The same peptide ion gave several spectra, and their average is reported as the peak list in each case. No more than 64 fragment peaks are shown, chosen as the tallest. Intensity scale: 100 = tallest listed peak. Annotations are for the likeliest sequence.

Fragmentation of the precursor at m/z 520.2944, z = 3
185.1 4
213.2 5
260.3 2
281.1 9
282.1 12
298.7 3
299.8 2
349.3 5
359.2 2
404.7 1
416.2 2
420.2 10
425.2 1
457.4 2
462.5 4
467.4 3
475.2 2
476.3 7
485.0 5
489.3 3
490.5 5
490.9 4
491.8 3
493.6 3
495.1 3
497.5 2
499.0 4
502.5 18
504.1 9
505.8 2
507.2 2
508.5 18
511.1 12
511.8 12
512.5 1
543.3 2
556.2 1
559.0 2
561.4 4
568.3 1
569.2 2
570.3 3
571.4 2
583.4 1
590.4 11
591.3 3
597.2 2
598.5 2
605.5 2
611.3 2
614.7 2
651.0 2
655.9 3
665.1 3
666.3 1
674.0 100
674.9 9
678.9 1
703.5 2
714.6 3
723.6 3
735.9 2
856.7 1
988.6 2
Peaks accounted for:
- 213.2: b2
- 260.3: y5^2+
- 349.3: y3
- 420.2: y4
- 495.1: y10^2+
- 502.5: y5-17
- 511.8: b10-18^2+
- 561.4: b11-18^2+
- 570.3: b11^2+
- 590.4: y6
- 591.3: y6 13C
- 674.0: y13^2+
- 723.6: y14^2+
Best match: LVTEKPSTLAVASDK
Match confidence: 0.99
Modifications: none | Chemical formula: C68H119N17O24 | Calculated mass: 1557.8614 Da | Explained intensity: 51% | Bonds covered: 7 of 14 | Species: Schizosaccharomyces pombe

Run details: organism=Schizosaccharomyces pombe. Ion dissociation was performed by CID. Fragment masses are of low resolution, good to about 0.5 m/z.